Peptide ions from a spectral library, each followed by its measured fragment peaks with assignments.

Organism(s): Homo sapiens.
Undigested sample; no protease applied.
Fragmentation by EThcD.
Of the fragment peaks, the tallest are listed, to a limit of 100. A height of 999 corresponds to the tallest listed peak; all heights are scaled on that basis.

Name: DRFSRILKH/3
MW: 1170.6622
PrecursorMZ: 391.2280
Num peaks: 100
110.07 41 imm H
130.41 21
149.02 95
156.08 172 y1
167.03 26
173.13 26
174.14 43
178.26 56
197.08 22
210.09 34
244.13 29
255.11 19 b2-NH3
272.14 29 b2
289.16 196 c2
302.17 34
338.18 375
352.89 37 y8+++
357.23 32 int. SRI
379.22 33
381.24 19 z3
385.22 23 precursor-H2O+++
385.56 24 precursor-NH3+++
420.21 27
422.20 24
436.23 318 c3
456.79 49
465.28 137
486.27 41
487.22 54
487.31 27
494.32 42 z4
501.28 53
508.80 249 b8++
517.32 824 c8++
520.81 48 z8++
521.31 94
522.29 45
523.17 24
523.20 21
523.26 999 c4
528.81 21
530.27 21
536.30 20
540.30 20
543.29 19
545.82 52
547.27 22
549.26 20
549.80 24
550.29 46
551.25 25
555.83 141
556.33 247
594.36 28
606.44 27
607.37 34
621.39 35
635.35 21
643.38 91
650.30 25
650.42 728 z5
658.37 42
673.39 39
678.35 24
679.36 308 c5
687.36 56
737.46 244 z6
751.43 20
753.48 25 y6
756.47 40
774.39 36
782.44 33
783.47 46
792.45 477 c6
794.44 33
825.42 21
826.41 40
884.52 280 z7
887.47 47
900.54 73 y7
902.57 65
903.59 23
905.53 255 c7
912.56 31
990.61 56
1000.53 57
1014.54 20
1017.61 62
1025.60 35
1033.64 76
1034.63 156
1036.65 25
1040.60 59
1041.63 183 z8+H
1069.59 26
1071.58 54
1072.57 46
1111.64 59
1112.65 112
1113.64 206
Match probability: 99%

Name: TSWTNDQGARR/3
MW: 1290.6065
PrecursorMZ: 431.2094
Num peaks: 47
146.55 303
146.56 249
146.66 232
149.43 277
178.26 999
183.22 244
209.99 252
211.05 266
245.40 298
300.07 241
303.92 260
361.03 599
368.10 304
378.77 264
383.90 316
387.73 266
400.70 273 z7++
450.72 352 y8-NH3++
459.23 458 y8++
494.26 268
494.86 260
503.25 292
552.27 423 y9++
552.77 652
571.33 257 z5
587.78 268 z10++
607.28 380 c5
608.30 313
616.30 470
687.35 329 z6+H
708.53 263
722.30 358 c6
801.40 288 z7+H
845.47 440
860.47 300
861.47 386
862.47 593
863.44 281
887.13 308
907.39 324 c8
960.85 259
984.94 301
1010.31 288
1088.51 281
1122.15 289
1134.54 955 c10
1233.59 496
Match probability: 99%

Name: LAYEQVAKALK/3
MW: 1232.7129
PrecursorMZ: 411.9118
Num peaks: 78
121.26 23
125.39 24
128.91 19
129.85 24
131.09 56 z1
136.08 75 imm Y
145.13 47
146.55 64
147.11 103 y1
157.13 146 a2
161.36 26
162.24 25
173.09 25
178.26 243
180.15 50
181.10 98
185.13 117 b2
201.12 137
233.11 46
272.16 103
288.54 48
292.38 42
293.11 48 int. YE
310.14 63
315.21 83 z3
316.89 54
348.19 131 b3
364.45 52
364.50 55
385.25 96
400.26 56
403.10 50
403.25 91
403.75 116
443.31 123 z4
449.24 61 a4
477.23 129 b4
494.26 251 c4
514.35 87 z5
525.30 304 y9++
526.31 52
533.03 43
552.81 100 z10++
556.35 59
560.82 159 y10++
564.85 61
565.33 78
567.31 56
581.35 55
587.83 999
622.33 158 c5
623.39 74
629.44 49 y6
678.45 48
683.45 68
721.39 171 c6
721.70 48
735.91 45
738.46 80
741.47 584 z7
757.49 126 y7
792.42 424 c7
804.48 66
805.50 109
806.51 111
807.44 50
822.51 212
823.52 242
824.49 382
825.45 46
870.52 199 z8
871.53 107
920.52 981 c8
991.55 186 c9
1060.61 73
1104.63 254 c10
1105.63 270 c10 13C
1147.66 50
Match probability: 99%